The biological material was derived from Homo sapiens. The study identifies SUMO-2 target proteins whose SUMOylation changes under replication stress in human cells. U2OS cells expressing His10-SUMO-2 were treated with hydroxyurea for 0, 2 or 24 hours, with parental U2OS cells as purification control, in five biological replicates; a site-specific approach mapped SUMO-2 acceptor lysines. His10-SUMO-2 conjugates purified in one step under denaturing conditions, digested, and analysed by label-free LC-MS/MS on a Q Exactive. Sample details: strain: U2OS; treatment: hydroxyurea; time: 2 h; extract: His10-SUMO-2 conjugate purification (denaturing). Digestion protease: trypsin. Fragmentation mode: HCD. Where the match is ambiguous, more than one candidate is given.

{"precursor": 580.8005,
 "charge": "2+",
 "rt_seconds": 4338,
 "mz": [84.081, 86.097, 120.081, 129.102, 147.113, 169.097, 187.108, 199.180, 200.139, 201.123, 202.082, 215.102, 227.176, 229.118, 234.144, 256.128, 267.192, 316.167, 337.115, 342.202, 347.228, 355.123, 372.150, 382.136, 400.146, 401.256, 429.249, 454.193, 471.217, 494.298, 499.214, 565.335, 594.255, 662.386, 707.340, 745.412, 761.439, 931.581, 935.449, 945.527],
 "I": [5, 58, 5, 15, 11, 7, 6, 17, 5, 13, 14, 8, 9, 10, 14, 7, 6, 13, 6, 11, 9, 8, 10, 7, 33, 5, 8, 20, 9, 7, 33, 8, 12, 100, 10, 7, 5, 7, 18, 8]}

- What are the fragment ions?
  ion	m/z
immonium K-NH3	84.081
immonium L/I	86.097
immonium F	120.081
y1-H2O	129.102
y1	147.113
internal PA	169.097
internal LS	201.123
internal SN	202.082
y2	234.144
internal PAF	316.167
y3	347.228
a4	372.150
b4-H2O	382.136
b4	400.146
y8-H2O^2	429.249
a5	471.217
y4	494.298
b5	499.214
y5	565.335
y6	662.386

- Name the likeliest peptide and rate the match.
  (-17.03)-QSSNVPAFLSK, probability 99%

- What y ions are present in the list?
  y1, y2, y3, y4, y5 and y6.

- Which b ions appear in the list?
  b4 and b5.

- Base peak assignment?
  The peak at m/z 662.386 is the ion y6, which here means the last 6 residues (PAFLSK), charge 1+.

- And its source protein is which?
  Heat shock factor protein 2 (HSF2, Q03933), residues 3 to 13.